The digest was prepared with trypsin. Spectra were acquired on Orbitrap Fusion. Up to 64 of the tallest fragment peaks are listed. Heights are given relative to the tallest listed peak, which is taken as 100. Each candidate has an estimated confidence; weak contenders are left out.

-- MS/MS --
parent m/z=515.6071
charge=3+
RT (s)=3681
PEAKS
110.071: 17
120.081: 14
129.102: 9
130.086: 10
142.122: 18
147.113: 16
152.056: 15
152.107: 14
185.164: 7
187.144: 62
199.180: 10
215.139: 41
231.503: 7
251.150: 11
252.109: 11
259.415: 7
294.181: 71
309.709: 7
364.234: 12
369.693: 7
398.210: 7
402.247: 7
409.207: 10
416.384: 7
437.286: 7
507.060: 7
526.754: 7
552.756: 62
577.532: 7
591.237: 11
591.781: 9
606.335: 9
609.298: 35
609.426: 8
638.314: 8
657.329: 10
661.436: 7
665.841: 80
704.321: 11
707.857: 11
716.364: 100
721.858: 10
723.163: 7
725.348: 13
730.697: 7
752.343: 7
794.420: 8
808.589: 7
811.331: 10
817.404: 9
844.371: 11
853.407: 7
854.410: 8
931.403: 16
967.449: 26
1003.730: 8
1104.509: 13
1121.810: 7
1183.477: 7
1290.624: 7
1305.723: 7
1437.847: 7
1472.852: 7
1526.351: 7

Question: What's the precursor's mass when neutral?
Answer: Mass (neutral) 1543.799 Da, computed as (m/z − 1.00728) × 3.

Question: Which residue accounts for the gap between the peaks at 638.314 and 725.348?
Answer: The difference is 87.034, which corresponds to serine (S), residue mass 87.032.

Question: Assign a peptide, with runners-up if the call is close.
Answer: LTLLHNQSTQDFK [near certain, 99%]

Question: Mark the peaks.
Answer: Imm-H at 110.071, Imm-F at 120.081, y1-18 at 129.102, y1-17 at 130.086, y1 at 147.113, a2 at 187.144, b2 at 215.139, int(LH) at 251.150, int(HN) at 252.109, y2 at 294.181, int(LLH) at 364.234, y3 at 409.207, y9^2 at 552.756, y10^2 at 609.298, y5 at 638.314, y11-17^2 at 657.329, y11^2 at 665.841, y12-17^2 at 707.857, y12^2 at 716.364, y6 at 725.348, y7 at 853.407, y8 at 967.449, y9 at 1104.509

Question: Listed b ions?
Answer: b2.

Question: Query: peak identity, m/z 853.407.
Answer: m/z 853.407 is identified as y7, representing the last 7 residues (QSTQDFK), charge 1+.

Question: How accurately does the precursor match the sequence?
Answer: A theoretical m/z of 515.6071 puts the error at 0.0 ppm.

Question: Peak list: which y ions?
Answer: y1, y2, y3, y5, y6, y7, y8, y9, y10, y11 and y12.